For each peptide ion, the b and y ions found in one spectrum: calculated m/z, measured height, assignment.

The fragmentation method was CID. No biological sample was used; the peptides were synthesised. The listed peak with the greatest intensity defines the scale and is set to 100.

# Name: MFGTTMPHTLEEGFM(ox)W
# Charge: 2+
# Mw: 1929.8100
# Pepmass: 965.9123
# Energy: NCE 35
• (279.116 3) [b2+]
• (336.138 4) [b3+]
• (352.133 31) [y2+]
• (437.185 2) [b4+]
• (499.201 4) [y3+]
• (538.233 5) [b5+]
• (556.222 14) [y4+]
• (559.262 1) [b10++]
• (583.253 1) [y9++]
• (669.273 16) [b6+]
• (685.265 20) [y5+]
• (688.305 2) [b12++]
• (697.299 4) [y11++]
• (716.815 1) [b13++]
• (747.823 5) [y12++]
• (790.350 26) [b14++]
• (798.347 24) [y13++]
• (814.308 23) [y6+]
• (826.858 42) [y14++]
• (863.867 95) [b15++]
• (900.392 19) [y15++]
• (903.385 10) [b8+]
• (927.392 12) [y7+]
• (1004.433 9) [b9+]
• (1028.439 6) [y8+]
• (1117.517 34) [b10+]
• (1165.498 7) [y9+]
• (1246.559 52) [b11+]
• (1262.551 100) [y10+]
• (1375.602 53) [b12+]
• (1393.592 25) [y11+]
• (1432.624 12) [b13+]
• (1494.639 17) [y12+]
• (1579.692 54) [b14+]
• (1595.687 7) [y13+]
• (1652.708 5) [y14+]
• (1726.727 4) [b15+]

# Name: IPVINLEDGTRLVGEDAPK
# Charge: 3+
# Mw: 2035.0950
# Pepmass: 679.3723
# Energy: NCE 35
• (211.144 3) [b2+]
• (215.618 1) [y4++]
• (244.166 3) [y2+]
• (280.140 1) [y5++]
• (310.213 9) [b3+]
• (315.203 14) [y3+]
• (358.185 1) [y7++]
• (423.297 3) [b4+]
• (430.230 4) [y4+]
• (492.777 2) [y9++]
• (537.340 4) [b5+]
• (543.301 1) [y10++]
• (559.272 2) [y5+]
• (571.812 31) [y11++]
• (604.835 5) [b11++]
• (616.294 5) [y6+]
• (629.325 12) [y12++]
• (650.424 4) [b6+]
• (661.377 9) [b12++]
• (693.847 15) [y13++]
• (710.912 4) [b13++]
• (715.362 2) [y7+]
• (739.422 1) [b14++]
• (750.389 15) [y14++]
• (779.466 2) [b7+]
• (803.944 3) [b15++]
• (807.410 65) [y15++]
• (828.446 4) [y8+]
• (861.457 21) [b16++]
• (863.952 100) [y16++]
• (894.493 12) [b8+]
• (896.976 5) [b17++]
• (913.486 81) [y17++]
• (945.502 1) [b18++]
• (951.515 1) [b9+]
• (962.013 48) [y18++]
• (984.547 1) [y9+]
• (1085.595 1) [y10+]
• (1142.616 2) [y11+]
• (1208.663 1) [b11+]
• (1257.643 1) [y12+]
• (1321.747 1) [b12+]
• (1386.686 1) [y13+]
• (1420.816 1) [b13+]
• (1477.837 1) [b14+]
• (1499.770 1) [y14+]
• (1613.813 1) [y15+]

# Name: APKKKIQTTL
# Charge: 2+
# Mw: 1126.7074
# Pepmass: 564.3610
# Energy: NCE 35
• (169.097 2) [b2+]
• (233.150 6) [y2+]
• (277.195 1) [b5++]
• (297.192 11) [b3+]
• (334.197 4) [y3+]
• (352.221 1) [y6++]
• (397.766 5) [b7++]
• (416.269 2) [y7++]
• (425.287 8) [b4+]
• (448.290 28) [b8++]
• (462.256 10) [y4+]
• (480.316 100) [y8++]
• (498.814 100) [b9++]
• (528.842 71) [y9++]
• (553.382 5) [b5+]
• (575.340 1) [y5+]
• (666.466 15) [b6+]
• (703.435 24) [y6+]
• (794.525 18) [b7+]
• (831.530 40) [y7+]
• (895.572 8) [b8+]
• (959.625 14) [y8+]
• (996.620 1) [b9+]
• (1056.678 1) [y9+]

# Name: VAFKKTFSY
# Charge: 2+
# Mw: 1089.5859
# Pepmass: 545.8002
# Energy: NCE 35
• (171.113 5) [b2+]
• (182.081 6) [y1+]
• (269.113 12) [y2+]
• (287.689 1) [b5++]
• (318.181 3) [b3+]
• (323.166 1) [y5++]
• (338.213 1) [b6++]
• (387.213 2) [y6++]
• (411.747 1) [b7++]
• (416.182 2) [y3+]
• (446.276 7) [b4+]
• (455.263 7) [b8++]
• (460.747 100) [y7++]
• (496.266 67) [y8++]
• (517.229 1) [y4+]
• (574.371 4) [b5+]
• (645.324 25) [y5+]
• (675.419 4) [b6+]
• (773.419 20) [y6+]
• (822.487 10) [b7+]
• (909.519 4) [b8+]
• (920.488 27) [y7+]
• (991.525 4) [y8+]

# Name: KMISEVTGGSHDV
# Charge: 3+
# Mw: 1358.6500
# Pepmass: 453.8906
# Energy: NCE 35
• (185.590 2) [y3++]
• (187.117 4) [b3++]
• (229.106 5) [y4++]
• (233.113 4) [y2+]
• (257.616 8) [y5++]
• (260.143 2) [b2+]
• (286.127 42) [y6++]
• (295.154 2) [b5++]
• (336.651 100) [y7++]
• (344.689 15) [b6++]
• (370.172 4) [y3+]
• (373.227 9) [b3+]
• (386.185 23) [y8++]
• (395.212 97) [b7++]
• (423.723 16) [b8++]
• (450.707 1) [y9++]
• (452.234 1) [b9++]
• (457.204 1) [y4+]
• (460.259 1) [b4+]
• (494.223 6) [y10++]
• (514.226 40) [y5+]
• (550.765 5) [y11++]
• (564.279 6) [b11++]
• (571.247 77) [y6+]
• (589.301 23) [b5+]
• (616.285 2) [y12++]
• (621.793 8) [b12++]
• (672.295 24) [y7+]
• (688.370 51) [b6+]
• (771.363 1) [y8+]
• (789.417 14) [b7+]
• (846.439 1) [b8+]
• (903.460 1) [b9+]

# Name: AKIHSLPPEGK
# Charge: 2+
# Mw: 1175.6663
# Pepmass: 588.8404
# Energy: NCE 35
• (200.139 8) [b2+]
• (204.134 10) [y2+]
• (264.145 1) [y5++]
• (269.161 1) [b5++]
• (313.223 12) [b3+]
• (325.703 1) [b6++]
• (333.177 1) [y3+]
• (364.203 1) [y7++]
• (374.229 1) [b7++]
• (422.756 1) [b8++]
• (430.230 12) [y4+]
• (432.732 19) [y8++]
• (450.282 24) [b4+]
• (487.277 6) [b9++]
• (489.274 33) [y9++]
• (515.788 11) [b10++]
• (527.282 100) [y5+]
• (537.314 12) [b5+]
• (553.322 14) [y10++]
• (640.366 15) [y6+]
• (650.398 65) [b6+]
• (727.398 52) [y7+]
• (747.451 6) [b7+]
• (844.504 1) [b8+]
• (864.457 56) [y8+]
• (973.547 33) [b9+]
• (977.541 27) [y9+]
• (1030.568 13) [b10+]
• (1105.636 1) [y10+]